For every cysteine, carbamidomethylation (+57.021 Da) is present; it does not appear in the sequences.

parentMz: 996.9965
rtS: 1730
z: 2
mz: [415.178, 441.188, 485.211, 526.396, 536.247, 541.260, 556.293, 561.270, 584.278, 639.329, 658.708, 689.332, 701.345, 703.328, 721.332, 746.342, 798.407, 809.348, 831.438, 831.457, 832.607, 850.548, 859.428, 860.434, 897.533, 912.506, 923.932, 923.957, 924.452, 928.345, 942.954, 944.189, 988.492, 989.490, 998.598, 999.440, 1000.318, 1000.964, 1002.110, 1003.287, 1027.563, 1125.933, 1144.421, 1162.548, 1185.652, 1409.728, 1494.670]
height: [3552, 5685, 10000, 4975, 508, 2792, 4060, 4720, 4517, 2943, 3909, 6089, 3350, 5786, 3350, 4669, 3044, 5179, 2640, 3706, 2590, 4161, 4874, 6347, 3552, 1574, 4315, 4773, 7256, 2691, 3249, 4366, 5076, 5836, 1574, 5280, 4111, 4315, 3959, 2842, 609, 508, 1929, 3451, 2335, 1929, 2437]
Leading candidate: HFEAVHSGTPVTNNLLEK
ID confidence: 99%
Molecular formula: C88H137N25O28; Monoisotopic mass: 1992.0065 Da; Cleavages seen: 10 of 17; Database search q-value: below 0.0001; Cleavage: one end was not made by the enzyme; Order taken from the database: H1-A4, G8-T9, P10-V11, T12-N13
Annotation: 831.457 y7, 1027.563 y9, 1185.652 y11, 1409.728 y13, 485.211 b4, 584.278 b5, 721.332 b6, 1162.548 b11, 689.332 b13++, 746.342 b14++, 859.428 b16++, 923.957 b17++, 912.506 y8-H2O, 556.293 y10-NH3++, 703.328 b6-H2O, 988.492 parent-NH3++, 924.452 b17++ 13C

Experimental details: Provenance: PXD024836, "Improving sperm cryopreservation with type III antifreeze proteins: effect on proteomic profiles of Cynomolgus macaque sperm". Conditions of this sample: organism: Macaca fascicularis; material: sperm. Enzyme used for proteolysis: trypsin. The spectra were recorded on timsTOF Pro.